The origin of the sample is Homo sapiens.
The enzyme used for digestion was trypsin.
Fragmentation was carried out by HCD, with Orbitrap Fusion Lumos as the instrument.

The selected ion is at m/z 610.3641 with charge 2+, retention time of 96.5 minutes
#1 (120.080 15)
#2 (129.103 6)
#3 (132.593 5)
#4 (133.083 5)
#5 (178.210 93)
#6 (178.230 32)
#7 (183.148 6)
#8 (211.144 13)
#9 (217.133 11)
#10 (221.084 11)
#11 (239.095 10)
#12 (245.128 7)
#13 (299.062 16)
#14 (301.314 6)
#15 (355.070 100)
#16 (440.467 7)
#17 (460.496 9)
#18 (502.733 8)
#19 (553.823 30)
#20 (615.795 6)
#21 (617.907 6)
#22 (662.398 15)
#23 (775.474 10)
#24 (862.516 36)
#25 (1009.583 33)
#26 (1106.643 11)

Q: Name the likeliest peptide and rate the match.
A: LPFSLQVFLR, 0.99

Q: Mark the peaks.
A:
m/z 120.080: immonium F
m/z 183.148: a2
m/z 211.144: b2
m/z 553.823: y9^2
m/z 662.398: y5
m/z 862.516: y7
m/z 1009.583: y8
m/z 1106.643: y9

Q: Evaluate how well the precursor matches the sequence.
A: Taking 610.3635 as the calculated m/z, the error equals +1.0 ppm.

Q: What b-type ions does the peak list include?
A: b2.

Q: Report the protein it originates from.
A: Volume-regulated anion channel subunit LRRC8E (LRRC8E, Q6NSJ5), residues 474 to 483.

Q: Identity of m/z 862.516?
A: m/z 862.516 is labelled y7, which refers to the last 7 residues (SLQVFLR), charge 1+.